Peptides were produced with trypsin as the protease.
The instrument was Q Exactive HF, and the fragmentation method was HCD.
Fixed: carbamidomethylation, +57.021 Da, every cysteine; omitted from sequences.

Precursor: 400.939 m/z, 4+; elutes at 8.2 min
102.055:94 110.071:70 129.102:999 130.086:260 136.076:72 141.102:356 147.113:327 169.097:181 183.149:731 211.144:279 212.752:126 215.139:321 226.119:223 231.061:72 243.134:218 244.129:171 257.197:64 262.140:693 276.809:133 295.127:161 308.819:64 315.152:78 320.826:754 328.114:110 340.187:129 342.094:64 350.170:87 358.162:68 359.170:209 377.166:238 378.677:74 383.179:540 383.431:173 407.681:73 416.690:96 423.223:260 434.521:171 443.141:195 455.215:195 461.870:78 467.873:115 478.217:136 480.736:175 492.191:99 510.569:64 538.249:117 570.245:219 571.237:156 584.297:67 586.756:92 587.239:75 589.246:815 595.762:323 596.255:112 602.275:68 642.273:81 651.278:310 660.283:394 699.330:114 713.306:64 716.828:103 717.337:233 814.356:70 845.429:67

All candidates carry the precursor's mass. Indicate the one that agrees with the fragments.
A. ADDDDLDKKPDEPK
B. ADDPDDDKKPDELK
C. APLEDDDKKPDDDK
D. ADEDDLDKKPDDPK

Chosen: C (APLEDDDKKPDDDK).

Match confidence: 0.99
Annotation:
m/z 147.11: y1 +K
m/z 262.14: y2 +D
m/z 377.17: y3 +D
m/z 492.19: y4 +D
m/z 589.25: y5 +P
m/z 295.13: y5^2
m/z 717.34: y6 +K
m/z 359.17: y6^2
m/z 845.43: y7 +K
m/z 423.22: y7^2
m/z 480.74: y8^2 +D
m/z 320.83: y8^3
m/z 538.25: y9^2 +D
m/z 595.76: y10^2 +D
m/z 660.28: y11^2 +E
m/z 716.83: y12^2 +L
m/z 478.22: y12^3
m/z 510.57: y13^3 +P
m/z 383.18: y13^4
m/z 169.10: b2 +AP
m/z 129.10: y1-H2O
m/z 130.09: y1-NH3
m/z 244.13: y2-H2O
m/z 571.24: y5-H2O
m/z 699.33: y6-H2O
m/z 350.17: y6-H2O^2
m/z 586.76: y10-H2O^2
m/z 651.28: y11-H2O^2
m/z 141.10: a2
m/z 183.15: internal PL-CO
m/z 211.14: internal PL
m/z 215.14: internal LE-CO
m/z 231.06: internal DD
m/z 243.13: internal LE
m/z 257.20: internal KK
m/z 328.11: internal PDD
m/z 340.19: internal PLE
m/z 358.16: internal LED
m/z 443.14: internal PDDD
m/z 455.22: internal PLED
m/z 570.25: internal PLEDD
m/z 102.06: imm(E)
m/z 383.43: y13^4 isotope